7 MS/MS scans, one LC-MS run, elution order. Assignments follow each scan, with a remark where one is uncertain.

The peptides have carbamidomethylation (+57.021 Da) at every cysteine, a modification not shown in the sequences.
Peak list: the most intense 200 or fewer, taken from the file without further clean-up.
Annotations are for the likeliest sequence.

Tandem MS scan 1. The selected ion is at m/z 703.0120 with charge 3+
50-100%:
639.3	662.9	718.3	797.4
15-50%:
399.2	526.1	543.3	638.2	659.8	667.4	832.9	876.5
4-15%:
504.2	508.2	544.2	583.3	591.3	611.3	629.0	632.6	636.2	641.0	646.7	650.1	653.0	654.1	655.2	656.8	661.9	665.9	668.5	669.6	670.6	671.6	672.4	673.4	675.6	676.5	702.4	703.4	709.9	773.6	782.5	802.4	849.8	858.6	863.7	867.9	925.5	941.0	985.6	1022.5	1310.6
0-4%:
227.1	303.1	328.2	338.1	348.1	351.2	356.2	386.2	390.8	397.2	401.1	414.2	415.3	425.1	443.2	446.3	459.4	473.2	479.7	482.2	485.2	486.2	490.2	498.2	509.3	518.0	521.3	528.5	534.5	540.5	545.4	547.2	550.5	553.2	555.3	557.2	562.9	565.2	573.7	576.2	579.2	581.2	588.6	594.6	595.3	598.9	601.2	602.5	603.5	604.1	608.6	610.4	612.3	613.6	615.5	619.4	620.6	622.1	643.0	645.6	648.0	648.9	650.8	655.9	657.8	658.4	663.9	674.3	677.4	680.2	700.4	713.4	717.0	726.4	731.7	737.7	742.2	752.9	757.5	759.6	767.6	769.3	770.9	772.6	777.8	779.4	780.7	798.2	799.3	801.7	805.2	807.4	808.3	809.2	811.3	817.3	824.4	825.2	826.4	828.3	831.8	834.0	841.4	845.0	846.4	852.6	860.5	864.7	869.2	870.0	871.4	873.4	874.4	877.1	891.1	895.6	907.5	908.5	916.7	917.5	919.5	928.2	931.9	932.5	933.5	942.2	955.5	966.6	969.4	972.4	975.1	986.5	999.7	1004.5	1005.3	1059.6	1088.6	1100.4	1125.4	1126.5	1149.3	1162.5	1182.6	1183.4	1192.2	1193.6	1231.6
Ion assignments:
* 227.1 = b(2)
* 328.2 = a(3)
* 356.2 = b(3)
* 399.2 = y(3)-H2O or y(7) 2+
* 443.2 = b(4)
* 504.2 = y(4)
* 526.1 = b(5)-H2O
* 543.3 = y(9) 2+
* 672.4 = b(6)
* 673.4 = b(6) isotope
* 700.4 = y(6)
* 718.3 = y(13) 2+
* 769.3 = b(7)
* 782.5 = y(14) 2+
* 797.4 = y(7)
* 832.9 = y(15) 2+
* 876.5 = y(16) 2+
* 925.5 = y(8)
* 941.0 = y(17) 2+
* 1022.5 = b(10)
* 1182.6 = b(11)
* 1310.6 = b(12)
Putative peptide: (fo)-TPESTKPGPVCQPPVSQNR
Confidence: likely, 75%
Other candidates: T(fo)PESTKPGPVCQPPVSQNR (unlikely, 10%)

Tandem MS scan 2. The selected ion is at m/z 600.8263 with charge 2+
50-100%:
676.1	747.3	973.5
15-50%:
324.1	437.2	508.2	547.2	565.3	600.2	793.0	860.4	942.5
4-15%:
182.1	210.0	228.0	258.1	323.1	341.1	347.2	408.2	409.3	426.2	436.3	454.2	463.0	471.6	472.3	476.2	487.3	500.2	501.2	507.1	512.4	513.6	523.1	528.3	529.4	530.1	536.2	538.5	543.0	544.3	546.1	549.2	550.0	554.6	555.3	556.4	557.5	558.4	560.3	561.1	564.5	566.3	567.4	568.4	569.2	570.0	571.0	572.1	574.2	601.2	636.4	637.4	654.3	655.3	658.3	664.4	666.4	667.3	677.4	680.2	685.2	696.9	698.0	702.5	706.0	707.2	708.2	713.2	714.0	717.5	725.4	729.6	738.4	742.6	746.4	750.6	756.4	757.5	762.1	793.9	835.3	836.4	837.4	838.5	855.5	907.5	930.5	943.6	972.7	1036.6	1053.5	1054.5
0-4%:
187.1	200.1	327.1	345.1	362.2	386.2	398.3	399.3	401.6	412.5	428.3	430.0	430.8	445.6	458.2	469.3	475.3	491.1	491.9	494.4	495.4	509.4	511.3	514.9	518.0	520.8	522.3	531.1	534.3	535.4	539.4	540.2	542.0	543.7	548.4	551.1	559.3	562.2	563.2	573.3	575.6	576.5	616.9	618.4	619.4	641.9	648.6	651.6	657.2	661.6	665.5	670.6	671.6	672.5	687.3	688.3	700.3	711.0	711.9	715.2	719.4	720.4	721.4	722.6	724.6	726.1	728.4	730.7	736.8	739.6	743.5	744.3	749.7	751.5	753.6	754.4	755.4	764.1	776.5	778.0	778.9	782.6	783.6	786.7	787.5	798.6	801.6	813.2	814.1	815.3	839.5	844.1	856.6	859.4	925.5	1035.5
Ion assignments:
* 200.1 = a(2)
* 210.0 = b(2)-H2O
* 323.1 = b(3)-H2O
* 324.1 = b(3)-NH3
* 341.1 = b(3)
* 347.2 = y(3)
* 436.3 = b(4)-H2O
* 437.2 = b(4)-NH3
* 454.2 = b(4)
* 476.2 = y(4)
* 487.3 = y(9) 2+
* 508.2 = b(5)-NH3
* 509.4 = b(5)-NH3 isotope
* 547.2 = y(5)
* 676.1 = y(6)
* 725.4 = b(7)
* 747.3 = y(7)
* 836.4 = b(8)-H2O
* 860.4 = y(8)
* 907.5 = b(9)-H2O
* 925.5 = b(9)
* 973.5 = y(9)
* 1036.6 = b(10)-H2O
Putative peptide: QVLLAQ(deam)AEAEK
Confidence: confident, 99%
Formula: C52H89N13O19; Calculated mass: 1199.6398 Da

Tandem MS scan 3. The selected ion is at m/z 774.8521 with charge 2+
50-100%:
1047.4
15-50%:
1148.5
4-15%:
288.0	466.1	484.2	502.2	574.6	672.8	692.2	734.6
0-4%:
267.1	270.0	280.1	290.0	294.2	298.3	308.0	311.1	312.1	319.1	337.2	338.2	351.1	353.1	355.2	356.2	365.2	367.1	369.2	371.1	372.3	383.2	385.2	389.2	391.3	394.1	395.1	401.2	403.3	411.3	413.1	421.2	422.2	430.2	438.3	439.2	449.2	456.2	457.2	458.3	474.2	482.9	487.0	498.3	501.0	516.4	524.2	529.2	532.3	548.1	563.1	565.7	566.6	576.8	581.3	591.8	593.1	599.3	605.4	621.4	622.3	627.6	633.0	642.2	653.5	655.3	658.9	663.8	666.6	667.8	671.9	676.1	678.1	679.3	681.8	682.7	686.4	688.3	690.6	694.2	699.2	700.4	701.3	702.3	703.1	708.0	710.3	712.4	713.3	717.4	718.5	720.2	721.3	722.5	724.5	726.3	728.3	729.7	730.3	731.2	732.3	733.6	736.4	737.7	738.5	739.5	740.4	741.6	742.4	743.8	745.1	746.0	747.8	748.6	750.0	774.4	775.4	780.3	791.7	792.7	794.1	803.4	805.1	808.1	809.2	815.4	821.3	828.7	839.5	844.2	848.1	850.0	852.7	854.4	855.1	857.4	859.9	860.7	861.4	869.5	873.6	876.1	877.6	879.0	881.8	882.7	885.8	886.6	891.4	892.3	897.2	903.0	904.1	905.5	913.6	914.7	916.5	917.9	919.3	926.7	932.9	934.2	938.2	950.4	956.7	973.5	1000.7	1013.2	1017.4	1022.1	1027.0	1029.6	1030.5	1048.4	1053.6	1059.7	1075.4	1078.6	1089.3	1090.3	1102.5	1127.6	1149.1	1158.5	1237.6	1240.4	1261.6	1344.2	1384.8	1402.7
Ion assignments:
* 270.0 = b(3)-H2O
* 288.0 = b(3)
* 484.2 = b(5)-H2O
* 502.2 = b(5)
* 524.2 = y(8) 2+
* 574.6 = y(9) 2+
* 622.3 = y(10)-H2O 2+
* 672.8 = y(11)-H2O 2+
* 692.2 = y(5)-H2O
* 730.3 = y(12)-H2O 2+
* 950.4 = y(7)
* 1047.4 = y(8)
* 1048.4 = y(8) isotope
* 1148.5 = y(9)
Putative peptide: ADTLTPEE(-h2o)CQQFK
Confidence: possible, 50%
Other candidates: ADTLTPE(-h2o)ECQQFK (unlikely, 15%)

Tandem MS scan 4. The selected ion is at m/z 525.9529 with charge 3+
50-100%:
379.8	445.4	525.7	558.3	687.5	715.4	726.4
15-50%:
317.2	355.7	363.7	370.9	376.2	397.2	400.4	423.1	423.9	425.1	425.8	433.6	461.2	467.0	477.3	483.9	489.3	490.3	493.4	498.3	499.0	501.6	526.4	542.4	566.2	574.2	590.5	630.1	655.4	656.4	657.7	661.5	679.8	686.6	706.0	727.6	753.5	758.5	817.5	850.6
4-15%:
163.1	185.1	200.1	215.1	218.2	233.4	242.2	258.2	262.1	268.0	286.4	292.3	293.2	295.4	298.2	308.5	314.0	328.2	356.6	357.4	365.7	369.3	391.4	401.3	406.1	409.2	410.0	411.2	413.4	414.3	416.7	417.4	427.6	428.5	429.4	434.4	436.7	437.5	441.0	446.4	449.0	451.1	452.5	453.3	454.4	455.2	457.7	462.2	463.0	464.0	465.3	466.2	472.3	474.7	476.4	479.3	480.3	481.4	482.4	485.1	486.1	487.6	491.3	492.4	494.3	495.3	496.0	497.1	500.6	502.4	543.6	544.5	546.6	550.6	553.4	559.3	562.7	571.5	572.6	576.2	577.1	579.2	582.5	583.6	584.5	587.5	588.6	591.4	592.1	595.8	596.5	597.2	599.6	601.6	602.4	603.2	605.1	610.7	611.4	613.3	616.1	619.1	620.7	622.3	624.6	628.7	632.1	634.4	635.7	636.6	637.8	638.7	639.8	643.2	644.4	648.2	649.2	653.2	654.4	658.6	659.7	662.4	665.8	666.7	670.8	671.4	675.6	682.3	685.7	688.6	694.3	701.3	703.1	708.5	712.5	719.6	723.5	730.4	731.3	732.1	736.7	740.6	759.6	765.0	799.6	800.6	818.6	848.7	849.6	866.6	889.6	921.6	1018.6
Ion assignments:
* 218.2 = y(2)
* 328.2 = a(3) or b(6) 2+
* 425.8 = y(7) 2+
* 445.4 = y(4)
* 446.4 = y(4) isotope
* 542.4 = b(5)
* 543.6 = b(5) isotope
* 558.3 = y(5)
* 559.3 = y(5) isotope
* 655.4 = b(6)
* 656.4 = b(6) isotope
* 679.8 = b(12) 2+
* 687.5 = y(6)
* 688.6 = y(6) isotope
* 715.4 = b(13) 2+
* 726.4 = b(7)
* 727.6 = b(7) isotope
* 850.6 = y(7)
* 889.6 = b(8)
* 921.6 = y(8)
* 1018.6 = b(9)
Putative peptide: RAQADLAYQ(deam)LQVAK
Confidence: probable, 95%
Formula: C69H114N20O22; Calculated mass: 1574.8417 Da

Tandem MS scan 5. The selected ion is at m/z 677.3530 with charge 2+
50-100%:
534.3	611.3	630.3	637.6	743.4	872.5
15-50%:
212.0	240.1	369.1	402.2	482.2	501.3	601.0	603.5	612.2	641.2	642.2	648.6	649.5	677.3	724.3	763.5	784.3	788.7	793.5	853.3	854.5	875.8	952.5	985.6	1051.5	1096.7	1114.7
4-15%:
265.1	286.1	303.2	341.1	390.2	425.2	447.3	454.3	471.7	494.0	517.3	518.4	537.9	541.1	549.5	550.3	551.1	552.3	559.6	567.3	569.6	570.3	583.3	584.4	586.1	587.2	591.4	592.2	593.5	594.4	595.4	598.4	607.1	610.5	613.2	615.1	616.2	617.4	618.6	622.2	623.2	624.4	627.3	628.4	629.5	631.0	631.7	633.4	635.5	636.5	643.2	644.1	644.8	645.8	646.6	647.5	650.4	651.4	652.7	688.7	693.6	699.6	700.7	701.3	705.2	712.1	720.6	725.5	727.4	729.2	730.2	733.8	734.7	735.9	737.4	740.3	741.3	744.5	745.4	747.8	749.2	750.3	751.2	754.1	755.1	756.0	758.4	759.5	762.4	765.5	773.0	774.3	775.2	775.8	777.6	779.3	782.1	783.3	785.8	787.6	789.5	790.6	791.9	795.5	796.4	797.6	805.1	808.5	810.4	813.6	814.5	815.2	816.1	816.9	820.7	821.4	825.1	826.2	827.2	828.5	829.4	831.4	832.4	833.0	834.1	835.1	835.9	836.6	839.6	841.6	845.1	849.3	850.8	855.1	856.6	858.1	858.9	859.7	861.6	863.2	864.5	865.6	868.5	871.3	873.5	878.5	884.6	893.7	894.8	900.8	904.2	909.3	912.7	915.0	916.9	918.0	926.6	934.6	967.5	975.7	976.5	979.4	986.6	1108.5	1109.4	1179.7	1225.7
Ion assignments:
* 212.0 = a(2)
* 240.1 = b(2)
* 286.1 = y(2)-NH3
* 303.2 = y(2)
* 341.1 = a(3)
* 369.1 = b(3)
* 402.2 = y(3)
* 454.3 = a(4)
* 482.2 = b(4)
* 501.3 = y(4)
* 611.3 = b(5)
* 612.2 = b(5) isotope
* 630.3 = y(5)
* 724.3 = b(6)
* 743.4 = y(6)
* 744.5 = y(6) isotope
* 853.3 = b(7)
* 872.5 = y(7)
* 873.5 = y(7) isotope
* 985.6 = y(8)
* 986.6 = y(8) isotope
* 1051.5 = b(9)
* 1114.7 = y(9)
Putative peptide: QE(-h2o)EIEIEVVQR
Confidence: possible, 50%
Other candidates: QEE(-h2o)IEIEVVQR (unlikely, 35%)

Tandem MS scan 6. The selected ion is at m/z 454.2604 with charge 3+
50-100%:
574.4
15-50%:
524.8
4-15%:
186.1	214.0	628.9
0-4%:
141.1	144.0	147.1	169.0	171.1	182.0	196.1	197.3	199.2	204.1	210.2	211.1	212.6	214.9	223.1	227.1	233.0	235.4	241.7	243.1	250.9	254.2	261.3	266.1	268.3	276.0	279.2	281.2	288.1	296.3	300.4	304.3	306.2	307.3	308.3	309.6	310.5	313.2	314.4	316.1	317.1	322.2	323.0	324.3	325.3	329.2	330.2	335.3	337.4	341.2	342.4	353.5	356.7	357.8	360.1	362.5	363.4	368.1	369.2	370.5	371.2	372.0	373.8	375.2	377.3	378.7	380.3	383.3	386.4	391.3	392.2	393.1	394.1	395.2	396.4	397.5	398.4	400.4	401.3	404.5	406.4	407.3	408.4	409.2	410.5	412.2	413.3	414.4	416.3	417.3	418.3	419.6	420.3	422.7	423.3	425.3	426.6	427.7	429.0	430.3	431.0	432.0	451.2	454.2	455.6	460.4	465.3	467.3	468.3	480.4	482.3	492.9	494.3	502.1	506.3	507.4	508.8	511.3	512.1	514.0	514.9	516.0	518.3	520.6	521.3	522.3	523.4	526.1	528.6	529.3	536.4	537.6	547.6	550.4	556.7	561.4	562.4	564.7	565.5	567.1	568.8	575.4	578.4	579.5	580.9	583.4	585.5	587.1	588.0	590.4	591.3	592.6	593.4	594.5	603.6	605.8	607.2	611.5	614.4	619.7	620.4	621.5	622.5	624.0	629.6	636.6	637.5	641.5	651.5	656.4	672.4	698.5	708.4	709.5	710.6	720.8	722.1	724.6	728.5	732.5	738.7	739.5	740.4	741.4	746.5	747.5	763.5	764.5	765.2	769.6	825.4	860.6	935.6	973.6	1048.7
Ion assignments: none
Putative peptide: no peptide assigned

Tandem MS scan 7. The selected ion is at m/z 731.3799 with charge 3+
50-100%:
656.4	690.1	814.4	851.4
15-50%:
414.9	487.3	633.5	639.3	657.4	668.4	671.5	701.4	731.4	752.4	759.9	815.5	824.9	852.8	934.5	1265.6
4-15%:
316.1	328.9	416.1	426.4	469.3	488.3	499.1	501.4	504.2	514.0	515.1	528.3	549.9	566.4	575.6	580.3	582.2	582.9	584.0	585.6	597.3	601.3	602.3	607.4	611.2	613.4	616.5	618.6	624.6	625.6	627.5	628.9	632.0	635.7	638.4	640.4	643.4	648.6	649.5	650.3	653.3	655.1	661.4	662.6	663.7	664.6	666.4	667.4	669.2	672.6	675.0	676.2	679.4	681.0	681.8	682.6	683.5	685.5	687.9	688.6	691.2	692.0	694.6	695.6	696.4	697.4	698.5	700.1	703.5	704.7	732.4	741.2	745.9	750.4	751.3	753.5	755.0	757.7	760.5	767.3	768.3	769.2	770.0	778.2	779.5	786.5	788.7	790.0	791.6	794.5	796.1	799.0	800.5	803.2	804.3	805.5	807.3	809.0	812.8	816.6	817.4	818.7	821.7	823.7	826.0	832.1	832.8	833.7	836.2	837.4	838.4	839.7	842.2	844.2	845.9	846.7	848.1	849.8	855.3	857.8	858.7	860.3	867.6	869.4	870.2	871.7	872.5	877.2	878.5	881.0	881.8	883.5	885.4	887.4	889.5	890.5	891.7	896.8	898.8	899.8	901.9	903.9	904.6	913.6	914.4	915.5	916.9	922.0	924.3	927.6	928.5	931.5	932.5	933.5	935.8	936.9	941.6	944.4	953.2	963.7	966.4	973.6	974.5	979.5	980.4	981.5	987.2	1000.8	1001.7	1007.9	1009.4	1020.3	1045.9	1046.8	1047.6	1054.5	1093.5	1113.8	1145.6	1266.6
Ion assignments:
* 607.4 = y(12) 2+
* 633.5 = b(12) 2+
* 639.3 = b(6)
* 640.4 = b(6) isotope
* 656.4 = y(6)
* 657.4 = y(6) isotope
* 671.5 = y(13) 2+
* 690.1 = b(13) 2+
* 752.4 = b(7)
* 753.5 = b(7) isotope
* 759.9 = b(15)-H2O 2+
* 814.4 = y(8)
* 815.5 = y(8) isotope
* 851.4 = b(8)
* 927.6 = y(9)
* 953.2 = b(19) 2+
* 979.5 = b(9)
* 980.4 = b(9) isotope
* 1093.5 = b(10)
* 1265.6 = b(12)
* 1266.6 = b(12) isotope
Putative peptide: (fo)-DHSSLALVQNGDISAPSAILR
Confidence: possible, 40%
Other candidates: DHS(fo)SLALVQNGDISAPSAILR (unlikely, 15%); DHSS(fo)LALVQNGDISAPSAILR (unlikely, 15%)

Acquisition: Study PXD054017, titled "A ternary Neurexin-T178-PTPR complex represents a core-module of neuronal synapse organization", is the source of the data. The study covers Mus musculus and Rattus norvegicus. Brain or neuron membrane fractions solubilized in CL-91, affinity-purified, run briefly on SDS-PAGE, lanes cut in two sections, in-gel trypsin digest; nanoLC C18, acetic acid/acetonitrile gradient, Orbitrap Elite (CID top10) or Q Exactive HF-X (HCD top25), positive mode. The sample: material: brain membrane fraction; treatment: affinity purification with anti-TAFA2; method: Orbitrap Elite, CID top10. The proteins had been digested by trypsin. The technique used to fragment the peptides was CID. MS2 resolution: low (0.5 m/z tolerance).